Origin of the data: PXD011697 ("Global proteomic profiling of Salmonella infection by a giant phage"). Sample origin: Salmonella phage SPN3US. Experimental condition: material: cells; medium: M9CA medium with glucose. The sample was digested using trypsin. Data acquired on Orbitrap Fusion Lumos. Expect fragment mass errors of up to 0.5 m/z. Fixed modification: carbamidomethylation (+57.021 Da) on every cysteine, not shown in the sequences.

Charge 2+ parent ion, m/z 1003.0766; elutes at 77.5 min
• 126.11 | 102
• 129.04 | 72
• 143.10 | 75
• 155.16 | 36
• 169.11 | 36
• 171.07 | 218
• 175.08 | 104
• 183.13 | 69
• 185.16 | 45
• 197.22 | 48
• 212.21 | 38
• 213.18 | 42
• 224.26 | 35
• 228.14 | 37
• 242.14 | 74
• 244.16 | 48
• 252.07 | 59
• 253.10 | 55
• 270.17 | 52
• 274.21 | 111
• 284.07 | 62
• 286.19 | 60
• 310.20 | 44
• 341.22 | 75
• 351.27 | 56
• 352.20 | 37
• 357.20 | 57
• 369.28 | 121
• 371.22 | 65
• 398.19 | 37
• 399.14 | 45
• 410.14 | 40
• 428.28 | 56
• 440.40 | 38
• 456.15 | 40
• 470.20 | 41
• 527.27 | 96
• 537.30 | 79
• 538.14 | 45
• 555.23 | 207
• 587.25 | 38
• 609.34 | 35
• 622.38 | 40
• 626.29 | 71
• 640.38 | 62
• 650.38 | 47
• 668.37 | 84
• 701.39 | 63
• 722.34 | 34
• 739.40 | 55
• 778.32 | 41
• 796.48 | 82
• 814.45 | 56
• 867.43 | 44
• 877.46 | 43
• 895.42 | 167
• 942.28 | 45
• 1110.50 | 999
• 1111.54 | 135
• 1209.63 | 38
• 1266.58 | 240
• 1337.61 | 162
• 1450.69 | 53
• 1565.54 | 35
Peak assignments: 1110.50 = y_10, 1266.58 = y_12, 171.07 = b_1, 555.23 = b_5, 895.42 = b_9, 1337.61 = y_13, 1111.54 = y_10 M+1, 369.28 = b_3, 274.21 = y_2, 175.08 = y_1, 527.27 = a_5, 668.37 = b_6, 796.48 = b_8, 537.30 = b_5-H2O, 341.22 = a_3, 143.10 = a_1, 242.14 = a_2, 701.39 = y_6, 640.38 = a_6, 252.07 = b_2-H2O, 351.27 = b_3-H2O, 814.45 = y_7, 739.40 = b_7, 1450.69 = y_14, 270.17 = b_2, 650.38 = b_6-H2O, 867.43 = a_9, 877.46 = b_9-H2O, 778.32 = b_8-H2O, 456.15 = y_4-H2O, 440.40 = b_4, 1209.63 = y_11, 587.25 = y_5, 722.34 = b_7-NH3
Peptide candidates:
1) [Acetyl]-KVVADIAGVPAQINIAEVR, 0.90
Modifications: acetylation on the N-terminus; Elemental formula: C89H153N25O27; Matched intensity: 72%; Cleavages seen: 14 of 18; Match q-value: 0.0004; Precursor neutral mass: 2004.139 Da; Order not shown by the fragments: P10-Q12, I15-E17